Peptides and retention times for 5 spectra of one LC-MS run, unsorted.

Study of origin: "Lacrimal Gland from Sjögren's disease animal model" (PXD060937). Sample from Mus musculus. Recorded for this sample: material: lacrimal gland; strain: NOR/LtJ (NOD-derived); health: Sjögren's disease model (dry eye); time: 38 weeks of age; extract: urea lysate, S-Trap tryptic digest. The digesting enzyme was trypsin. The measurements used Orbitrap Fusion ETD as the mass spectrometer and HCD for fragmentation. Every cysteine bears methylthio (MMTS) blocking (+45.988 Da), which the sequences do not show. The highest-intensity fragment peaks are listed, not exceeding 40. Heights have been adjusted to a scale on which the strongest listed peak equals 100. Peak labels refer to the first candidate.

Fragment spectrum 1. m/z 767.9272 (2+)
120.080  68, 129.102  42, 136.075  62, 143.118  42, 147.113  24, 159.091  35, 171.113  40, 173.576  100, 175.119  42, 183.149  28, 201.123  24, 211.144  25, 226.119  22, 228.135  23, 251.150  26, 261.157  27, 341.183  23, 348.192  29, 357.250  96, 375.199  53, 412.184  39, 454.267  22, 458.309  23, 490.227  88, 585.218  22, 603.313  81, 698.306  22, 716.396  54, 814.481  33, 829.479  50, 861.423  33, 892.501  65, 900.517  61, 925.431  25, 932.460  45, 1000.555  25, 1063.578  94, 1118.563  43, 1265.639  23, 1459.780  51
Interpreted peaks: y1 (147.113), y2 (261.157), y3 (375.199), y4 (490.227), y5 (603.313), y6 (716.396), y7 (829.479), y8 (900.517), y9 (1063.578), b2 (171.113), y1-H2O (129.102), b4-H2O (341.183), b5-H2O (454.267), a2 (143.118), int(SL) (201.123), int(LYA) (348.192), immonium Y (136.075)
Match: GLTSLYALILN[Deamidated]NNK
Confidence: 95%
Alternatives: -
RT: 85.8 min

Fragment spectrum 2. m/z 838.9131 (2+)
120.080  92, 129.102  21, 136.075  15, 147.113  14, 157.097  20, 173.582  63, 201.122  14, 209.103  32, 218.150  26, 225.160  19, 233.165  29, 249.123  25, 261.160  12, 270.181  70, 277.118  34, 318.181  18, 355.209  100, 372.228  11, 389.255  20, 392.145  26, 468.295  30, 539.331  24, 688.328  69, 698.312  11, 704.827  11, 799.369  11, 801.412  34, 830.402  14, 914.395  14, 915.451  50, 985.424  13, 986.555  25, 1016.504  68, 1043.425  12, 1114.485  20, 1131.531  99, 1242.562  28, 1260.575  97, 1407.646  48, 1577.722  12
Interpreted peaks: y1 (147.113), y2 (218.150), y3 (355.209), y4 (468.295), y5 (539.331), y6 (688.328), y7 (801.412), y8 (915.451), y9 (1016.504), y10 (1131.531), y11 (1260.575), y12 (1407.646), b2 (157.097), b3 (270.181), y2-NH3 (201.122), y11-H2O (1242.562), a2 (129.102), parent-NH3++ (830.402), int(HA) (209.103), int(LF-CO) (233.165), int(FE-CO) (249.123), int(LF) (261.160), int(FE) (277.118), int(GLF) (318.181), int(FED) (392.145), immonium F (120.080)
Match: VGLFEDTNLCAIHAK
Confidence: 99%
Alternatives: -
RT: 114.1 min

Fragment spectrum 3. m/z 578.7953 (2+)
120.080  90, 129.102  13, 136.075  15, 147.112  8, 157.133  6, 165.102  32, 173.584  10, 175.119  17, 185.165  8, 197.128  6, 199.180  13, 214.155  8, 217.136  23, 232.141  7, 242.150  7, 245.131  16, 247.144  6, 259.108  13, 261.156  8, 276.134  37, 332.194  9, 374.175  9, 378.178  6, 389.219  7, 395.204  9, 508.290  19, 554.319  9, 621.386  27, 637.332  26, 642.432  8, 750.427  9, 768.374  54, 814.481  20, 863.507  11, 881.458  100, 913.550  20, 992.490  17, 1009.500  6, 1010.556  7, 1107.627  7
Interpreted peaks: y1 (175.119), y2 (232.141), y3 (395.204), y4 (508.290), y5 (637.332), y6 (768.374), y7 (881.458), b2 (276.134), b3 (389.219), y3-NH3 (378.178), y8-NH3 (992.490), b2-NH3 (259.108), int(QL-CO) (214.155), int(LM-CO) (217.136), int(QL) (242.150), int(LM) (245.131), int(LME) (374.175), immonium F (120.080), immonium Y (136.075)
Match: FQLMELYGR
Confidence: 99%
Alternatives: -
RT: 70.2 min

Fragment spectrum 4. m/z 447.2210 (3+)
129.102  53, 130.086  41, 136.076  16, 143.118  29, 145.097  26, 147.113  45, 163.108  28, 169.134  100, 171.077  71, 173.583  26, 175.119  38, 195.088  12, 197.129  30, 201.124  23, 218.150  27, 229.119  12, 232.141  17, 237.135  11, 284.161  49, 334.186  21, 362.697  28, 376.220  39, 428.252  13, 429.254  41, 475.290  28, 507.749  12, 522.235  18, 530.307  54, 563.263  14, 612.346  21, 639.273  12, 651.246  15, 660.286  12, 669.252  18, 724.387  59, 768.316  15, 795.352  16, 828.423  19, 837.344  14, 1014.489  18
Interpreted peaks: y1 (147.113), y2 (218.150), y3++ (145.097), y4 (376.220), y5 (475.290), y6 (612.346), y8 (828.423), y10 (1014.489), y10++ (507.749), b2 (197.129), y1-H2O (129.102), y1-NH3 (130.086), y2-NH3 (201.124), y11-H2O++ (563.263), a2 (169.134)
Match: PVEGESEHVSAAK
Confidence: 99%
Alternatives: -
RT: 25.3 min

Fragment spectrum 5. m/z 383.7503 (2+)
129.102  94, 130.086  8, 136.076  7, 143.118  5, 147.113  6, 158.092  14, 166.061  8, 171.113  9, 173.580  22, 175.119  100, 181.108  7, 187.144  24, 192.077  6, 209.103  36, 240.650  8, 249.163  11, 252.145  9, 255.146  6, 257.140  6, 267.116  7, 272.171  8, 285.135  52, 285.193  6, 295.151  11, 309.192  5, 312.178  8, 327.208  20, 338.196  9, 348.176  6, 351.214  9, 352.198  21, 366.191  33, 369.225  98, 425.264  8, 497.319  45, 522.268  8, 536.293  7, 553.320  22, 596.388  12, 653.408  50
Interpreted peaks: y1 (175.119), y2 (272.171), y3 (369.225), y4 (497.319), y4++ (249.163), y5 (596.388), y6 (653.408), y6++ (327.208), b2 (171.113), y1-NH3 (158.092), y2-NH3 (255.146), y3-H2O (351.214), y3-NH3 (352.198), y4-NH3++ (240.650), a2 (143.118), int(GVK) (285.193)
Match: IGVKPPR
Confidence: 99%
Alternatives: -
RT: 19.5 min